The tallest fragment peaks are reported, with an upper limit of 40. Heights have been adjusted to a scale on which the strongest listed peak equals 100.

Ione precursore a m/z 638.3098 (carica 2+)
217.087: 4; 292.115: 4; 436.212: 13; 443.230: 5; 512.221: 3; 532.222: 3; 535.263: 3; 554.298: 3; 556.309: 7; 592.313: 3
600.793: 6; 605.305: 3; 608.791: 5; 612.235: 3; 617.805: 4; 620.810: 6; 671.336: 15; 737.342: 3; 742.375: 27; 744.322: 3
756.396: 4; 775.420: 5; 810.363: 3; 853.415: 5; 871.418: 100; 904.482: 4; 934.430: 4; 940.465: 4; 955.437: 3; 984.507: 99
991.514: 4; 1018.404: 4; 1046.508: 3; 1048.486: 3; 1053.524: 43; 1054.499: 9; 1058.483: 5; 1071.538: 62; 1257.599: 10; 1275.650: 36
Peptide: KGQELDAEISEG (very strong)
PTMs: none; Theoretical neutral mass: 1274.5990 Da; Mass error: +4.7 ppm; Intensity explained: 74%; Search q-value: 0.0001
Peak labels: y3 292.115; b8++ 436.212; b4 443.230; b5 556.309; b11++ 600.793; b6 671.336; b7 742.375; b8-H2O 853.415; b8 871.418; b9 984.507; b10-H2O 1053.524; b10-NH3 1054.499; b10 1071.538

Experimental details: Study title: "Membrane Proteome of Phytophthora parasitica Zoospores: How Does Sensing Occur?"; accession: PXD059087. The sample originates from Phytophthora nicotianae. Enzyme used for proteolysis: trypsin. The mass spectrometer used for acquisition was timsTOF Pro.